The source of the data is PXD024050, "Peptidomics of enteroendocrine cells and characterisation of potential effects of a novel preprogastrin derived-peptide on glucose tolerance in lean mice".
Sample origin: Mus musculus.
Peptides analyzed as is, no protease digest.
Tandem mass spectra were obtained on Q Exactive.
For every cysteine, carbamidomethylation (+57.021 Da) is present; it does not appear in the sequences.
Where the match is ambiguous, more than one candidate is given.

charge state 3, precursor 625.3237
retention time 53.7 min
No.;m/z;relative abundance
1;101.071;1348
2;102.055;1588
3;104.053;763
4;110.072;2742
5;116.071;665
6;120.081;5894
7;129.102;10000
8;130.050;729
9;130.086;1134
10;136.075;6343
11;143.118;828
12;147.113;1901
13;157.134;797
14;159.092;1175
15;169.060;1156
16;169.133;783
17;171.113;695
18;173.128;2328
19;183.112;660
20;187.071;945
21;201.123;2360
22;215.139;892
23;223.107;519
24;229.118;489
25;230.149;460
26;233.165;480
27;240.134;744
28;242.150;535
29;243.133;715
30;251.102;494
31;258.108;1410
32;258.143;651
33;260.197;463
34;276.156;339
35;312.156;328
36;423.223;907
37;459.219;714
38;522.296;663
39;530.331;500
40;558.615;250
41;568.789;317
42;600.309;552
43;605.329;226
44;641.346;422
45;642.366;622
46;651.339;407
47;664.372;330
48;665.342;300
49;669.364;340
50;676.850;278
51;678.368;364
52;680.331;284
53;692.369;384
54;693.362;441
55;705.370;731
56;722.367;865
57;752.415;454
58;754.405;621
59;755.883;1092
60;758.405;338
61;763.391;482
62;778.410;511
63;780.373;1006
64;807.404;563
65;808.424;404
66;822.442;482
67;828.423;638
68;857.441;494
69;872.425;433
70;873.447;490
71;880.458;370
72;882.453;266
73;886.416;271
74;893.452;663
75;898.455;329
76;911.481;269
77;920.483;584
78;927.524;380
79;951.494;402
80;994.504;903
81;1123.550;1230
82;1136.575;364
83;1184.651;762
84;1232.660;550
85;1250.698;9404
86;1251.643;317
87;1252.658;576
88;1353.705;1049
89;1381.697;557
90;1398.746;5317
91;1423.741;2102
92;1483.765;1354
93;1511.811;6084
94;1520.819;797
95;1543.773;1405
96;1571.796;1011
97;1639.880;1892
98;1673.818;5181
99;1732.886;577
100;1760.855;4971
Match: LSYSATKETLEEVFEK
P(correct): 0.90
Alternative assignments: none
Modifications: none | Molecular formula: C84H132N18O30 | Calculated mass: 1872.9357 Da | Mass error: +7.2 ppm | Share of listed intensity explained: 45% | Bond coverage: 15 of 15 | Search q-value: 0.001 | Protein: Nucleolin (Ncl, P09405) | Protein positions: 494-509 | Species: Mus musculus | Neutral mass: 1872.949 Da
Identified fragments: 102.055 imm. E, 120.081 imm. F, 129.102 y1-H2O, 130.086 y1-NH3, 136.075 imm. Y, 147.113 y1, 173.128 a2, 183.112 b2-H2O, 201.123 b2, 258.143 y2-H2O, 276.156 y2, 423.223 y3, 522.296 y4, 558.615 y14+++, 651.339 y5, 676.850 y11++, 755.883 y13++, 780.373 y6, 828.423 y14-H2O++, 872.425 y15-NH3++, 880.458 b8, 893.452 y7, 994.504 y8, 1123.550 y9, 1251.643 y10, 1423.741 y12, 1673.818 y14, 1760.855 y15